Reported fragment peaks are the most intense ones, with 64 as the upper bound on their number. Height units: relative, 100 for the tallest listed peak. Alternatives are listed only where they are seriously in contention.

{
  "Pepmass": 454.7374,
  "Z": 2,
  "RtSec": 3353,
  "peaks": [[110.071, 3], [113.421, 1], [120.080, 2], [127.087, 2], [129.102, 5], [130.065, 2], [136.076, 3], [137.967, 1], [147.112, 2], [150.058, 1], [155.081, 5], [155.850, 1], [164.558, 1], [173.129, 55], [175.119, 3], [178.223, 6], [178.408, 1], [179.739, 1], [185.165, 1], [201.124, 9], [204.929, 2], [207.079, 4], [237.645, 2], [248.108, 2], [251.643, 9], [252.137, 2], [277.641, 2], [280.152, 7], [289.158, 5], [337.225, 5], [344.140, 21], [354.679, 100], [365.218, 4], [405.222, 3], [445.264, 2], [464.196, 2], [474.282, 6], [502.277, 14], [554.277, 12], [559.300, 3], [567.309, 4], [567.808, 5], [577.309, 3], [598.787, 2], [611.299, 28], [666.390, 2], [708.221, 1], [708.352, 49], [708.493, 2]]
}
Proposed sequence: SLPGPIHGM (0.99)
Bonds covered: 6 of 8
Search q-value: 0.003
Neutral mass: 907.460 Da
Termini: one end was not made by the enzyme
Order taken from the database: S1-L2, P5-I6
Ions assigned: y7^2+ 354.68; a2 173.13; y7 708.35; y6 611.30; y3 344.14; int(PGPIH) 502.28; y5 554.28; b2 201.12; int(PG) 155.08; y2 207.08; int(LPGP) 365.22; imm. H 110.07; int(PGPIHG) 559.30; int(PG-CO) 127.09; int(PGP) 252.14; y5^2+ 277.64; y1 150.06

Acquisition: The peptides result from digestion with trypsin. Peptides were fragmented with HCD and the spectra were recorded on Orbitrap Fusion Lumos.